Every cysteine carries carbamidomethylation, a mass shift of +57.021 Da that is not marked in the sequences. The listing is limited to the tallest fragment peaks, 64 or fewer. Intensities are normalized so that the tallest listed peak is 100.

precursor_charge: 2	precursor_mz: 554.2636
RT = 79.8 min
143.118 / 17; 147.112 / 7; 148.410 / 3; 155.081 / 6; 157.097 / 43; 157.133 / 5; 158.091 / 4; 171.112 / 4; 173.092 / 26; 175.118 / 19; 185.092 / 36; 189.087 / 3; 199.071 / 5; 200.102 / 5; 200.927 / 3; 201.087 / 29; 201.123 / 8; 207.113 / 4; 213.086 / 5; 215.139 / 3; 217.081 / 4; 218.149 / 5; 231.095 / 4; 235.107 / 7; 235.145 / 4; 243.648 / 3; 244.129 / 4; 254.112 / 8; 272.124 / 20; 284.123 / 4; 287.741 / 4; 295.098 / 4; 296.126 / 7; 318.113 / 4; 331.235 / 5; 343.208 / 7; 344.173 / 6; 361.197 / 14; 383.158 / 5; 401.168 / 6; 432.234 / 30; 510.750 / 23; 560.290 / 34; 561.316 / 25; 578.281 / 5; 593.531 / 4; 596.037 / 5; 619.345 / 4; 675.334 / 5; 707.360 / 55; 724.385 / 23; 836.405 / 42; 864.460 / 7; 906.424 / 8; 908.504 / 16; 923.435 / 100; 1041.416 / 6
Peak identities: 175.118 y1 +R | 361.197 y2 +W | 432.234 y3 +A | 560.290 y4 +Q | 707.360 y5 +F | 836.405 y6 +E | 923.435 y7 +S | 510.750 y8^2 +P | 185.092 b2 +SP | 272.124 b3 +S | 401.168 b4 +E | 158.091 y1-NH3 | 344.173 y2-NH3 | 254.112 b3-H2O | 383.158 b4-H2O | 157.097 a2 | 244.129 a3 | 189.087 int. SE-CO | 199.071 int. SE-H2O | 200.102 int. QA | 217.081 int. SE
Proposed peptide: SPSEFQAWR
How sure: confident, 99%
Mods: none
Theoretical neutral mass: 1106.5145 Da
Precursor mass error: -1.7 ppm
Explained intensity: 62%
Taxon: Bdellovibrio bacteriovorus
Measured neutral mass: 1106.513 Da

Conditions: Recorded for this sample: organism: Bdellovibrio bacteriovorus; material: cells; extract: whole cell extract; method: Q Exactive, HCD, 120 min gradient. Protein digestion was performed with trypsin. Fragmentation method: HCD.